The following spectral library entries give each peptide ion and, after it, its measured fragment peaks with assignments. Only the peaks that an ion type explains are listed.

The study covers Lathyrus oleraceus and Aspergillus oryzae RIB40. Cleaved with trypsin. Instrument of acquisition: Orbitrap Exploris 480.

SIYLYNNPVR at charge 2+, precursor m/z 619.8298
136.0759 795 immonium Y
173.1287 995 a(2)
175.1199 92 y(1)
201.1234 423 b(2)
249.1591 294 internal IY-CO
277.1550 160 internal IY
354.2133 41 y(3)-NH3
364.1866 305 b(3)
371.2407 98 y(3)
485.2844 131 y(4)
519.7722 26 y(8)++
582.3020 34 y(5)-NH3
599.3245 309 y(5)
745.3672 50 y(6)-NH3
762.3909 999 y(6)
875.4735 553 y(7)
1038.5367 908 y(8)
Estimated confidence: 99%

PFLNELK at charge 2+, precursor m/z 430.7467
120.0811 867 immonium F
129.1028 555 y(1)-H2O
130.0872 309 y(1)-NH3
147.1132 484 y(1)
217.1335 752 a(2)
245.1292 385 b(2)
260.1968 327 y(2)
503.2860 366 y(4)
616.3724 631 y(5)
763.4399 999 y(6)
Estimated confidence: 95%

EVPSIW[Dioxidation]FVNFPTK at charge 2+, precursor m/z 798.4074
120.0808 40 immonium F
129.1027 30 y(1)-H2O
130.0866 34 y(1)-NH3
147.1131 78 y(1)
157.0974 123 internal PS-CO
167.0816 94 internal PS-H2O
185.0923 313 internal PS
199.1077 21 internal PT
201.1233 469 a(2)
211.1075 36 b(2)-H2O
229.1180 92 b(2)
248.1603 45 y(2)
298.1761 56 a(3)
327.2027 29 y(3)-H2O
345.2134 333 y(3)
413.2013 26 b(4)
419.1922 24 internal SIW[Dioxidation]
492.2811 122 y(4)
516.2452 109 internal PSIW[Dioxidation]
589.3013 31 y(5)-NH3
592.3082 21 y(9)++
606.3256 153 y(5)
663.3127 62 internal PSIW[Dioxidation]F
675.3481 63 y(11)-H2O++
684.3547 999 y(11)++
705.3937 150 y(6)
762.3804 51 internal PSIW[Dioxidation]FV
852.4619 239 y(7)
1053.5032 76 y(8)-NH3
1070.5316 366 y(8)
1183.6151 215 y(9)
1252.6426 30 y(10)-H2O
1270.6473 328 y(10)
1350.6653 23 y(11)-NH3
1367.7009 281 y(11)
Estimated confidence: 90%